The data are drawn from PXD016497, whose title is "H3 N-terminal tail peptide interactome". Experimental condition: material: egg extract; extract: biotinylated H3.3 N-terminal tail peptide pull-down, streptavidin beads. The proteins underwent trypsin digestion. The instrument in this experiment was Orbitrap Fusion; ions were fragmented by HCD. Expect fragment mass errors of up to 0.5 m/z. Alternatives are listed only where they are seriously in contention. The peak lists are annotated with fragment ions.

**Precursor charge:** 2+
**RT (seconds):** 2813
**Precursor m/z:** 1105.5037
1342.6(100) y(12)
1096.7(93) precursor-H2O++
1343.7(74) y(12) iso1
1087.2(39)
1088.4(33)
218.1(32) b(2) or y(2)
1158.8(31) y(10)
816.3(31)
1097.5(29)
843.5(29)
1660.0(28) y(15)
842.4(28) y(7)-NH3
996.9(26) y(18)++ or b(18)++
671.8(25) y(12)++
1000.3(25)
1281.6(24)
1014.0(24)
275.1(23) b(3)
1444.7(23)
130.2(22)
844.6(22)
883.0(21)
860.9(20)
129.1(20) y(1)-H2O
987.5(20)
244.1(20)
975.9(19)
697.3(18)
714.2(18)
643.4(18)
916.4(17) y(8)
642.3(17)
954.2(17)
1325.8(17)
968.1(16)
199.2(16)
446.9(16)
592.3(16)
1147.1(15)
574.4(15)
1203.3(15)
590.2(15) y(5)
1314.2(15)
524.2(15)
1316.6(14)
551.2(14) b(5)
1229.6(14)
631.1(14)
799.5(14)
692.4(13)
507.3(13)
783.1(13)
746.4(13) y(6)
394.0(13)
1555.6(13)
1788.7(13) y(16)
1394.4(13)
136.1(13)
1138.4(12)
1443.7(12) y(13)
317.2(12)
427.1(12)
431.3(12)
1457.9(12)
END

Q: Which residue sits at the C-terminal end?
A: Lysine (K)

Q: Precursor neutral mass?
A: The value is 2208.993 Da, the product of (m/z − 1.00728) and 2.

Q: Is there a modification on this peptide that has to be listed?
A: No modification to report.

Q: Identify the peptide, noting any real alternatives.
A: {"NCGFESETPSLEGLREENAK": "99%"}

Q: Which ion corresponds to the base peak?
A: That peak, m/z 1342.6, is y(12): the last 12 residues (PSLEGLREENAK), charge 1+.